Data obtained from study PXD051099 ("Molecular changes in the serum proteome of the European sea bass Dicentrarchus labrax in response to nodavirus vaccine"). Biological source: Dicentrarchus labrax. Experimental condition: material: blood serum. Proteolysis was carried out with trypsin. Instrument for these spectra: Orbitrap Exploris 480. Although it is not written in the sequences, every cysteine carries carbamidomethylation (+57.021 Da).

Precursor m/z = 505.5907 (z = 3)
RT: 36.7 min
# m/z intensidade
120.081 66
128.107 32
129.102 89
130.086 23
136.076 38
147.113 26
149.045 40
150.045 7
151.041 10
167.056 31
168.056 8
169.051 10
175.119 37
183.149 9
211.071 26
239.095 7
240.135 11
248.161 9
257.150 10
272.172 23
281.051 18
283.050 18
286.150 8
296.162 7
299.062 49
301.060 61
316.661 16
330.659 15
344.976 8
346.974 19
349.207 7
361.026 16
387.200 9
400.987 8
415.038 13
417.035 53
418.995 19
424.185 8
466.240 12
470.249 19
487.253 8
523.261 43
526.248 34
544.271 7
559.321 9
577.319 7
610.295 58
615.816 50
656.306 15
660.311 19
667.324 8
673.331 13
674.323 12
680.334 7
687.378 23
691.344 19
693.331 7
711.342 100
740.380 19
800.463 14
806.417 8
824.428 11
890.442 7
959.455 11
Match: EKATNFLTSGYQR
P(correct): 0.99
Chemical formula: C66H103N19O22
Intensity explained: 32%
Backbone bonds with an ion: 7 of 12
Precursor neutral mass: 1513.750 Da
Residues the ladder does not order: E1-N5, Y11-Q12
Explained peaks: {"175.119": "y1", "466.240": "y3", "523.261": "y4", "610.295": "y5", "711.342": "y6", "824.428": "y7", "544.271": "b5", "691.344": "b6", "286.150": "y2-NH3", "693.331": "y6-H2O", "806.417": "y7-H2O", "240.135": "b2-H2O", "673.331": "b6-H2O", "674.323": "b6-NH3", "120.081": "immonium F", "136.076": "immonium Y"}